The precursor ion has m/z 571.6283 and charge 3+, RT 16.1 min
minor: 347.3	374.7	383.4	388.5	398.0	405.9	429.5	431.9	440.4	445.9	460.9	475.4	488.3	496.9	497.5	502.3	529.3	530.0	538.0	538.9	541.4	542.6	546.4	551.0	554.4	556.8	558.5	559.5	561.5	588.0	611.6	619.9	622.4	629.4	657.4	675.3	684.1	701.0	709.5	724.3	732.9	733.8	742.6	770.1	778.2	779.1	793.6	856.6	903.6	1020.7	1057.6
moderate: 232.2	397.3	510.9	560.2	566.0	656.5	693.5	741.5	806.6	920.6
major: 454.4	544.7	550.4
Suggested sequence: [TMT6plex]-AQINHNIAM[Oxidation]QN[Deamidated]GR
Confidence: very strong, 99%
Alternative assignments: none close
Modifications: a TMT 6/10/11-plex tag on the N-terminus, oxidation on M9 and deamidation on N11
Molecular formula: C67[13C]4H118N23[15N]O23S
Mass error: +0.2 ppm
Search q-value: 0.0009
Protein match: Myozenin-2 (Myoz2, Q9JJW5)
Protein positions: 79-91
Protein's organism: Mus musculus
Explained peaks: 232.2 = y2+ | 397.3 = b5++ | 429.5 = b2+ | 454.4 = b6++ | 475.4 = y4+ | 510.9 = b7++ | 529.3 = y9++ | 542.6 = b3+ | 546.4 = b8++ | 566.0 = precursor-H2O+++ | 619.9 = b9++ | 622.4 = y5+ | 656.5 = b4+ | 657.4 = b4+ 13C | 684.1 = b10++ | 693.5 = y6+ | 741.5 = b11++ | 770.1 = b12++ | 793.6 = b5+ | 806.6 = y7+ | 920.6 = y8+ | 1020.7 = b7+ | 1057.6 = y9+

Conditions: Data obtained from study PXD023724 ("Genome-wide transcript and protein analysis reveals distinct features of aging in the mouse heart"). The analysed material came from Mus musculus. The sample: strain: Diversity Outbred; material: heart; mixed in run: 10 mice of ages 6, 12 and 18 months, both sexes. Digestion: trypsin. For these measurements the instrument was Orbitrap Fusion and fragmentation was done by CID. MS2 resolution: low (0.5 m/z tolerance).